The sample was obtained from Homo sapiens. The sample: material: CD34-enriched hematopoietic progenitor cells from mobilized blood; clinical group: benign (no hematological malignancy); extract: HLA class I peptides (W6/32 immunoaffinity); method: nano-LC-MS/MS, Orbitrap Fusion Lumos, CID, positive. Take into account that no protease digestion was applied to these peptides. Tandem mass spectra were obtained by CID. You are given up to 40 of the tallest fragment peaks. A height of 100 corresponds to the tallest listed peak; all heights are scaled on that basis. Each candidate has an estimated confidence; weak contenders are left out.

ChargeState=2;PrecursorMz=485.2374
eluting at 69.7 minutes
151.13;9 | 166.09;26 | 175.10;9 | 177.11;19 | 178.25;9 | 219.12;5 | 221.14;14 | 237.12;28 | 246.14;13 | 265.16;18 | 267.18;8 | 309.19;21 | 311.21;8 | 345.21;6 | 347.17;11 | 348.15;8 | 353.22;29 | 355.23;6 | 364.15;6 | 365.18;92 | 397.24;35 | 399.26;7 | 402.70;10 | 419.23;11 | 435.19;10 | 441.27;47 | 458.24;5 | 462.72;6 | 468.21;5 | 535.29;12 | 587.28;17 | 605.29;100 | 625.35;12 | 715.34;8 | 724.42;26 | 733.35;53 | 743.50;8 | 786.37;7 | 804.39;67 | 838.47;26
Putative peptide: TFDAGLQAF (prob. 0.99)
Modified residues: none
Molecular formula: C45H64N10O14
Calculated monoisotopic mass: 968.4603 Da
Mass error: -0.1 ppm
Share of listed intensity explained: 55%
Bonds covered: 5 of 8
Protein match: Spectrin alpha chain, non-erythrocytic 1 (SPTAN1, Q13813)
Residues: 2020-2028
Precursor neutral mass: 968.460 Da
Annotation:
151.13;9 (?) | 166.09;26 (y1) | 175.10;9 (?) | 177.11;19 (?) | 178.25;9 (?) | 219.12;5 (?) | 221.14;14 (?) | 237.12;28 (y2) | 246.14;13 (?) | 265.16;18 (?) | 267.18;8 (?) | 309.19;21 (?) | 311.21;8 (?) | 345.21;6 (?) | 347.17;11 (y3-H2O) | 348.15;8 (y3-NH3) | 353.22;29 (?) | 355.23;6 (?) | 364.15;6 (b3) | 365.18;92 (y3) | 397.24;35 (?) | 399.26;7 (?) | 402.70;10 (?) | 419.23;11 (?) | 435.19;10 (b4) | 441.27;47 (?) | 458.24;5 (?) | 462.72;6 (?) | 468.21;5 (?) | 535.29;12 (y5) | 587.28;17 (b6-H2O) | 605.29;100 (b6) | 625.35;12 (?) | 715.34;8 (b7-H2O) | 724.42;26 (?) | 733.35;53 (b7) | 743.50;8 (?) | 786.37;7 (b8-H2O) | 804.39;67 (b8) | 838.47;26 (?)